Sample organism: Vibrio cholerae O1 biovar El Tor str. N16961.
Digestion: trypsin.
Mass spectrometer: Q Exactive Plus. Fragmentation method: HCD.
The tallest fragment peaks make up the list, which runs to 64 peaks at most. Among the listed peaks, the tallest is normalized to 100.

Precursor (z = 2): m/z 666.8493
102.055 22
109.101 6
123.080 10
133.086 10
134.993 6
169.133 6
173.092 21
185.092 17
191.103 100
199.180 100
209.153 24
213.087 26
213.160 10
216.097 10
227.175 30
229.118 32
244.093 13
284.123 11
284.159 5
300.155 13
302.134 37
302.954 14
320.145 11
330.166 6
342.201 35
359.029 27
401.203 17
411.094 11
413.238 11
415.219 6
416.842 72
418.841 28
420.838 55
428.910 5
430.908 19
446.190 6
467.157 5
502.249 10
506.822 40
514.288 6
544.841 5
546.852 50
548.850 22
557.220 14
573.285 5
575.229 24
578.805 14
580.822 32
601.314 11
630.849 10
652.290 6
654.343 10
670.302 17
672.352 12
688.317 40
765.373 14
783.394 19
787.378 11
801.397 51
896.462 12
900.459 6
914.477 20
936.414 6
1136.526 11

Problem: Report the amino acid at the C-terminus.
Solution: Alanine, i.e. A.

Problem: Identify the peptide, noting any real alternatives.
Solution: LIDASTAEIVETA
Estimated confidence: confident
Competing matches: n/a

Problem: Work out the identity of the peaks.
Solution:
| m/z | ion |
|---|---|
| 199.180 | a2 |
| 191.103 | y2 |
| 801.397 | b8 |
| 302.134 | y3-18 |
| 342.201 | b3 |
| 227.175 | b2 |
| 102.055 | imm(E) |
| 173.092 | y2-18 |
| 914.477 | b9 |
| 783.394 | b8-18 |
| 401.203 | y4-18 |
| 300.155 | internal IDA |
| 896.462 | b9-18 |
| 672.352 | b7 |
| 601.314 | b6 |
| 320.145 | y3 |
| 413.238 | b4 |
| 654.343 | b7-18 |
| 415.219 | internal TAEI |
| 514.288 | y5-18 |
| 330.166 | internal VET |

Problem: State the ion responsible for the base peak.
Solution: The peak at m/z 199.180 is assigned to a2, which represents the first 2 residues (LI), charge 1+, minus CO.

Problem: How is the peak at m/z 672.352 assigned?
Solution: The ion b7 gives the peak at m/z 672.352; it corresponds to the first 7 residues (LIDASTA), charge 1+.

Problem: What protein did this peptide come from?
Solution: Small ribosomal subunit protein uS10 (rpsJ, Q9KNY3), residues 17 to 29.

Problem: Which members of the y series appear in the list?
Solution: y2 and y3.